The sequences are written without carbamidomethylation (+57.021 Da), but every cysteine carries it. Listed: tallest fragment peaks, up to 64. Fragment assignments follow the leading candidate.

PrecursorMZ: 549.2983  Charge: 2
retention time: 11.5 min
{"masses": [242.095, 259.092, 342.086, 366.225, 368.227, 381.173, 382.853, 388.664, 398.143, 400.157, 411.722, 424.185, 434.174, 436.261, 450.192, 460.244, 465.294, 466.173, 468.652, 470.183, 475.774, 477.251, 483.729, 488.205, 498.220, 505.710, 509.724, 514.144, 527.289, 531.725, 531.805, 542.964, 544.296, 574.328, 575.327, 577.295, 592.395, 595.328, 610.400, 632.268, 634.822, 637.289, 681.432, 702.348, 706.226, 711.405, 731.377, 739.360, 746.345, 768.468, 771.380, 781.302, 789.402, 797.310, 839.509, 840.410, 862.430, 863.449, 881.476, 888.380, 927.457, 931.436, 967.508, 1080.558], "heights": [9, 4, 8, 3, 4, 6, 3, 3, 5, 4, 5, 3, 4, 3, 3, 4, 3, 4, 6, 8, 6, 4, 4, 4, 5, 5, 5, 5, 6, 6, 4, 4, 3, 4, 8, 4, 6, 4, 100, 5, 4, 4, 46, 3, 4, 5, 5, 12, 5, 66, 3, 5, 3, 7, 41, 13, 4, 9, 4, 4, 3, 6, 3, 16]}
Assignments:
259.092 b2
475.774 y10-H2O^2
488.205 b5
610.400 y6
681.432 y7
768.468 y8
839.509 y9
First choice: EEASAPPAVVK (90%)
Chemical formula: C48H80N12O17
Error: +5.1 ppm
Explained intensity: 48%
Backbone bonds with an ion: 4 of 10

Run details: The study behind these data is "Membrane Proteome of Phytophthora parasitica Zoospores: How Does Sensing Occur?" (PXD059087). Organism of origin: Phytophthora nicotianae. The sample: material: zoospore flagella membrane fraction; time: zoospore stage; medium: V8 liquid medium, then 2% water agar for 7 days, zoospores released in water; extract: membrane-enriched (Mem-PER), SDS-PAGE gel band in-gel tryptic digest. Digest: trypsin. Data acquired on timsTOF Pro.